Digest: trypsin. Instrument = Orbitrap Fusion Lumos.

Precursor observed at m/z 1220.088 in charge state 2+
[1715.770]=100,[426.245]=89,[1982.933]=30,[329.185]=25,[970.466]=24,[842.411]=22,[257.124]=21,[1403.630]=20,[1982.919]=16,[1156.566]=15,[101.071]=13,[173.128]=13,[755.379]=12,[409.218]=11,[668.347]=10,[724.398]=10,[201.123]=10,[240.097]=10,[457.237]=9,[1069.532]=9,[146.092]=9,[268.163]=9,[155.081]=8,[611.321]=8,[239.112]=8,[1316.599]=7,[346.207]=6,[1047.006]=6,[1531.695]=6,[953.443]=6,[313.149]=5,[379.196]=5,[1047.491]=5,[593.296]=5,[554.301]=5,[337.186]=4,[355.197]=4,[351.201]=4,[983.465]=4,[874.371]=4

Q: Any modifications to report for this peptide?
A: Yes, specifically carbamidomethylation on C12.

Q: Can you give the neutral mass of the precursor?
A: First m/z − 1.00728, then × 2: 2438.161 Da.

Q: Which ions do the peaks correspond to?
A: 426.245 = y(4), 668.347 = y(7), 755.379 = y(8), 842.411 = y(9), 970.466 = y(10), 1069.532 = y(11), 1156.566 = y(12), 1316.599 = y(13), 1403.630 = y(14), 1531.695 = y(15), 1715.770 = y(17), 1982.933 = y(20), 201.123 = b(2), 329.185 = b(3), 457.237 = b(4), 611.321 = b(6), 724.398 = b(7), 409.218 = y(4)-NH3, 953.443 = y(10)-NH3, 983.465 = y(20)-NH3^2+, 1047.006 = y(21)-H2O^2+, 1047.491 = y(21)-NH3^2+, 593.296 = b(6)-H2O, 173.128 = a(2), 155.081 = internal PG, 257.124 = internal QQ, 268.163 = internal PGL, 313.149 = internal PSQ, 355.197 = internal GLPS, 101.071 = imm Q

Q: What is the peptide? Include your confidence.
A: SLQQPGLPSQSC(cam)SVQSSGGQPPGR
Match probability: 0.99
Lower-ranked matches: none

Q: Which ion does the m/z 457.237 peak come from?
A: m/z 457.237 is labelled b(4), which refers to the first 4 residues (SLQQ), charge 1+.

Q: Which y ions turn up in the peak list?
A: y4, y7, y8, y9, y10, y11, y12, y13, y14, y15, y17 and y20.

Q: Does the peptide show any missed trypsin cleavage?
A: No missed sites.